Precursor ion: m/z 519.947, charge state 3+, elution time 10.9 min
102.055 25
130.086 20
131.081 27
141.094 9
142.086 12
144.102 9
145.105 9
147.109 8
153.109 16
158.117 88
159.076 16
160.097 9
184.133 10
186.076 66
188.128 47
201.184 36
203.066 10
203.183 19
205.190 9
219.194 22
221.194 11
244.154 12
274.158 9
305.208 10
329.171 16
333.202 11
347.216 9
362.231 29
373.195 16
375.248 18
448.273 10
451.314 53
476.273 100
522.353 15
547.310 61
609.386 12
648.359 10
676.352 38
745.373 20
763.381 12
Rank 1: [+304.2054]-GNAESADSAK[+304.2054] (99%)
Chemical formula: C50[13C]14H108N18[15N]2O24
Calculated monoisotopic mass: 1556.8256 Da
Cleavages seen: 8 of 9
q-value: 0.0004
Precursor neutral mass: 1556.819 Da
Peak annotations: 102.06 [Imm-E], 305.21 [cleaved tag], 362.23 [b1+], 448.27 [a2+], 451.31 [y1+], 476.27 [b2+], 522.35 [y2+], 547.31 [b3+], 609.39 [y3+], 648.36 [a4+], 676.35 [b4+], 745.37 [b5-H2O+], 763.38 [b5+]

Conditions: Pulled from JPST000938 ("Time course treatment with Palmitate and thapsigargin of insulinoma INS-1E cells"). Organism(s): Rattus rattus. Experimental condition: material: INS-1E insulinoma cells; strain: INS-1E. The digest was prepared with trypsin. Fragmentation was carried out by HCD, with LTQ Orbitrap Velos as the instrument.